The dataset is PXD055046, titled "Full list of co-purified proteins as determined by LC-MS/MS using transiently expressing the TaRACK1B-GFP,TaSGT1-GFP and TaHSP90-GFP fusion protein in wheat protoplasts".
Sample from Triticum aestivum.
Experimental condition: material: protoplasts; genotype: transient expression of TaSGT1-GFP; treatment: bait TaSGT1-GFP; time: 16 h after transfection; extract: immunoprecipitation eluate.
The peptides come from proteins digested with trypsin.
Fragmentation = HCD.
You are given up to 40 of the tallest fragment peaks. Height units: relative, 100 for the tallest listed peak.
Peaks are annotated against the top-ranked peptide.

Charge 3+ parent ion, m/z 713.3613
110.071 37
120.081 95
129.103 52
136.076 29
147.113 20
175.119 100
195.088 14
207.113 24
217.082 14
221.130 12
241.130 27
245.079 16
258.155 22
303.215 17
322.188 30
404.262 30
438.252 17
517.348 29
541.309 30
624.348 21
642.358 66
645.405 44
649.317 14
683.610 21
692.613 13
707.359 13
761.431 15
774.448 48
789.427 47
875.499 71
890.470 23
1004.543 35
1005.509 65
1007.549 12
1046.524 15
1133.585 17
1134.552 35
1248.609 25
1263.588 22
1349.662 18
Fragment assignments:
  175.119 y1
  303.215 y2
  404.262 y3
  517.348 y4
  645.405 y5
  774.448 y6
  875.499 y7
  438.252 y7^2
  1004.543 y8
  1133.585 y9
  1248.609 y10
  1349.662 y11
  258.155 b2
  541.309 b5
  642.358 b6
  789.427 b7
  890.470 b8
  1005.509 b9
  1134.552 b10
  1263.588 b11
  241.130 b2-NH3
  624.348 b6-H2O
  761.431 a7
  707.359 prec-H2O^3
  217.082 internal TD
  245.079 internal DE
  120.081 imm F
Candidate: TRPSVTFTDEETEQLTKR (prob. 99%)
Explained intensity: 77%
Cleavages seen: 14 of 17
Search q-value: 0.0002
Measured neutral mass: 2137.062 Da
Residues whose order the peaks leave open: T1-R2, P3-V5